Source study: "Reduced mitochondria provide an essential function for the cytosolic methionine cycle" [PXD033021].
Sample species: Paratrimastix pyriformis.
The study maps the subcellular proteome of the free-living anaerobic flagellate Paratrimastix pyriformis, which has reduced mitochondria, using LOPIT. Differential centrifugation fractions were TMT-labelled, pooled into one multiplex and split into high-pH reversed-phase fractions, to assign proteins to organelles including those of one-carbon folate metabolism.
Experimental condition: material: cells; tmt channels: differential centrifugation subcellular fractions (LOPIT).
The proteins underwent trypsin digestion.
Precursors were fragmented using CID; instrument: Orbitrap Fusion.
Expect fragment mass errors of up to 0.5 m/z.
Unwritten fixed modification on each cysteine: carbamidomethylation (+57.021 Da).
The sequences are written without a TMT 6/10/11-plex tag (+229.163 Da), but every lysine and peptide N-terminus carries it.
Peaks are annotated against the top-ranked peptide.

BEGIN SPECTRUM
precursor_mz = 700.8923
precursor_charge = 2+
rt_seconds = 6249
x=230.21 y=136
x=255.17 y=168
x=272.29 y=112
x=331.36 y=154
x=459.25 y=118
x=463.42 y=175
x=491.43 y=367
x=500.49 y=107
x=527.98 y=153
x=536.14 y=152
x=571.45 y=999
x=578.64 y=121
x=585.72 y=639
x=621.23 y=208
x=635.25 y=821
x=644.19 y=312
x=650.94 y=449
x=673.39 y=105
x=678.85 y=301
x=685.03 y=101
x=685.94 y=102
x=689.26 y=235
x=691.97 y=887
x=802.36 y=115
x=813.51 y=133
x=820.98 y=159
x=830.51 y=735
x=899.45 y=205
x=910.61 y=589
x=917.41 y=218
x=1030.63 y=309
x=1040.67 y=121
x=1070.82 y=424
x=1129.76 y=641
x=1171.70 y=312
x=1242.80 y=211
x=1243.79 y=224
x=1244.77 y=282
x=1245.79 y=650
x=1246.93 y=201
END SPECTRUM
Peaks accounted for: 272.29 = y2+ +PR | 571.45 = y5+ +SLV | 813.51 = y7+ +LE | 910.61 = y8+ +P | 1070.82 = y9+ +C | 536.14 = y9++ | 331.36 = b1+ +T | 491.43 = b2+ +C | 830.51 = b5+ +PLE | 917.41 = b6+ +S | 1030.63 = b7+ +L | 1129.76 = b8+ +V | 255.17 = y2-NH3+ | 899.45 = b6-H2O+ | 463.42 = a2+ | 673.39 = a4+ | 691.97 = prec-H2O++
Interpretation: TCPLESLVPR
Est. probability: 99%
Next best: none
Mods: only the fixed ones; Elemental formula: C58[13C]4H106N15[15N]O18S; Calculated monoisotopic mass: 1399.7696 Da; Share of listed intensity explained: 51%; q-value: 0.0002; From protein: Telomere length regulation protein conserved domain-containing protein (PAPYR_6930, A0ABQ8UE57)